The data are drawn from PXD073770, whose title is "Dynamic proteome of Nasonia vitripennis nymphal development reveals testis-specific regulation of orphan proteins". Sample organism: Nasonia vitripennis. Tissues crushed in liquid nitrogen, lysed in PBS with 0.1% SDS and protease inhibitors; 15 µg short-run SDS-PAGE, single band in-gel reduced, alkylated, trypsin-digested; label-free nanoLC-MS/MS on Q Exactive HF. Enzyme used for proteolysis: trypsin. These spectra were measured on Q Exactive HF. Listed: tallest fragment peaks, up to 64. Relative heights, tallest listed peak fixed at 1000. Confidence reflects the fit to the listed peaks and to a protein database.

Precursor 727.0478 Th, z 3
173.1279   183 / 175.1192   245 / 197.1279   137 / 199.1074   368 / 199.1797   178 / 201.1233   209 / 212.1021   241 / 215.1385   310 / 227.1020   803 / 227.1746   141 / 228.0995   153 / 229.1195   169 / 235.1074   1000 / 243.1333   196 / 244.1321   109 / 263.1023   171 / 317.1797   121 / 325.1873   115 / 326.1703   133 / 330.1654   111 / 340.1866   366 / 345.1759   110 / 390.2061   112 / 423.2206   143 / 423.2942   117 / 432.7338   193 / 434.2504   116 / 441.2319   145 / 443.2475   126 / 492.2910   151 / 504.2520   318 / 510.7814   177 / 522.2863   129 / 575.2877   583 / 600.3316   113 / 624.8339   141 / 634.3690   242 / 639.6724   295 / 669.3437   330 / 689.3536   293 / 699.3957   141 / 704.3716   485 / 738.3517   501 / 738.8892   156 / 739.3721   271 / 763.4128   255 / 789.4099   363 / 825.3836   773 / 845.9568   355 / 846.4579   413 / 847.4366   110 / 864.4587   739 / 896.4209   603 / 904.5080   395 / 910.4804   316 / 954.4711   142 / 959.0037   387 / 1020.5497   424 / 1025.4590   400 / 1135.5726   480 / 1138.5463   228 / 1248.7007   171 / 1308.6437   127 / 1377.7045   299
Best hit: STGVALAVATGLLEASYANTGGR
Confidence: firm, 99%
Competing matches: none
Modified residues: none | Molecular formula: C93H155N27O33 | Calculated mass: 2178.1281 Da | Error: -3.0 ppm | Order not shown by the fragments: S1-V4, A5-A7, A9-T10, G11-L12, T20-G22
Peak annotations: y1 175.1192 | y4 390.2061 | y5 504.2520 | y6 575.2877 | y7 738.3517 | y8 825.3836 | y9 896.4209 | y10 1025.4590 | y11 1138.5463 | y13 1308.6437 | b4 345.1759 | b7 600.3316 | b8 699.3957 | y20-NH3(2+) 959.0037 | b3-H2O 228.0995 | a4 317.1797